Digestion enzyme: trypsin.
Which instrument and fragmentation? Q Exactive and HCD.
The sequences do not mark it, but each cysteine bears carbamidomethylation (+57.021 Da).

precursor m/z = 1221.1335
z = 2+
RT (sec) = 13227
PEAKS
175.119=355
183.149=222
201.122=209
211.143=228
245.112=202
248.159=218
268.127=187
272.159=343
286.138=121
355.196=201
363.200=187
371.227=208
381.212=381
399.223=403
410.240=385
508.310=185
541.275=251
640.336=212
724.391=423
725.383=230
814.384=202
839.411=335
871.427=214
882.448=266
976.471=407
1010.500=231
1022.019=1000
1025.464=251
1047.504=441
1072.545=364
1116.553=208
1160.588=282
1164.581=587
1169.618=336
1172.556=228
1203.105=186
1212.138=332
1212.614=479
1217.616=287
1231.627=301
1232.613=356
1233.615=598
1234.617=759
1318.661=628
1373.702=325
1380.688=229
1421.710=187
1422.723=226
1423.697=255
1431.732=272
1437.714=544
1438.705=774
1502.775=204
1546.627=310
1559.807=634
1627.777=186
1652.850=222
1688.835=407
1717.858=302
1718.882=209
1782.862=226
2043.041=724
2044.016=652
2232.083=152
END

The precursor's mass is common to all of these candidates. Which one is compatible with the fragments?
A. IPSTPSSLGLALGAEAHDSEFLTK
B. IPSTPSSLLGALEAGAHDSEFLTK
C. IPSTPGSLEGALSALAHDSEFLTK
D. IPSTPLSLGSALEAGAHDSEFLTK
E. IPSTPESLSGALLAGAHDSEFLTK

Option C, IPSTPGSLEGALSALAHDSEFLTK. Matched b and y ions: 13 for A, 13 for B, 23 for C, 13 for D and 13 for E.

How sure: secure
Peak annotations:
- 183.149: a2+
- 201.122: int SL
- 211.143: b2+
- 248.159: y2+
- 268.127: int PST-H2O
- 272.159: int ALS
- 286.138: int PST
- 355.196: int PGSL
- 371.227: a4+
- 381.212: b4-H2O+
- 399.223: b4+
- 508.310: y4+
- 640.336: b7+
- 724.391: y6+
- 839.411: y7+
- 882.448: b9+
- 976.471: y8+
- 1010.500: b11+
- 1022.019: y20++
- 1047.504: y9+
- 1072.545: y21++
- 1160.588: y10+
- 1164.581: y23++
- 1212.138: prec-H2O++
- 1212.614: prec-NH3++
- 1231.627: y11+
- 1318.661: y12+
- 1431.732: y13+
- 1502.775: y14+
- 1559.807: y15+
- 1688.835: y16+
- 1717.858: b18+
- 2043.041: y20+